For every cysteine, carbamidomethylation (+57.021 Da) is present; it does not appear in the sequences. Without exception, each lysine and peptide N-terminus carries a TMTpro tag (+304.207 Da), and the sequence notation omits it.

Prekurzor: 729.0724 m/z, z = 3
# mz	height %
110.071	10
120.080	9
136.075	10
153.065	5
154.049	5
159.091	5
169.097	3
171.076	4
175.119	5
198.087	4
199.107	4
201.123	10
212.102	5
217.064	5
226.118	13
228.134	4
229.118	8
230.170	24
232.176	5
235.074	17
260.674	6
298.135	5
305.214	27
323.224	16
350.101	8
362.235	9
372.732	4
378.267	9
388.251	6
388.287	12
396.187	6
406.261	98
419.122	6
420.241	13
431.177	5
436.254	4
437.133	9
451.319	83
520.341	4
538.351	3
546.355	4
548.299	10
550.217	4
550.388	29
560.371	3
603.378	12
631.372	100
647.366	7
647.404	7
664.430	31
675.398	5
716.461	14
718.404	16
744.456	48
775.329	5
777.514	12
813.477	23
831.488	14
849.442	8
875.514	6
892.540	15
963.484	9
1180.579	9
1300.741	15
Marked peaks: 631.37 b3, 406.26 b1, 451.32 y1, 744.46 b4, 664.43 y3, 550.39 y2, 305.21 whole tag, 813.48 b5-H2O, 235.07 int. SM[Oxidation], 892.54 y5, 716.46 a4, 831.49 b5, 226.12 int. PQ, 603.38 a3, 777.51 y4, 201.12 int. IS, 437.13 int. SM[Oxidation]SD, 1180.58 b8, 378.27 a1, 229.12 int. DI, 350.10 int. M[Oxidation]SD, 647.40 y3-NH3, 875.51 y5-NH3, 431.18 int. SDID, 217.06 int. SM[Oxidation]-H2O, 228.13 int. LN
Leading candidate: TPQISM[Oxidation]SDIDLNVK
Conf.: 99%
Calculated monoisotopic mass: 2184.1957 Da; Mass error: -0.2 ppm; Cleavages seen: 10 of 13; Protein match: AHNAK nucleoprotein (Ahnak, E9Q616); Location: 4294-4307; Species: Mus musculus; Observed mass: 2184.195 Da; Order not fixed by the main ion series: P2-Q3, M6-D8

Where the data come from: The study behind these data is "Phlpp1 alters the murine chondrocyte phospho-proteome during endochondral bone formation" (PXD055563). The sample was taken from Mus musculus. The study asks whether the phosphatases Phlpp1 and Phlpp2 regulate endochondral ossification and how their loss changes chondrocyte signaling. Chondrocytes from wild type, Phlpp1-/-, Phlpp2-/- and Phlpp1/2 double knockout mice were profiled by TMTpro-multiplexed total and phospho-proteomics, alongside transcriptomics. Sample details: material: chondrocytes; extract: total protein (unenriched); fraction: 02. Protein digestion was performed with trypsin. The data come from Orbitrap Fusion Lumos.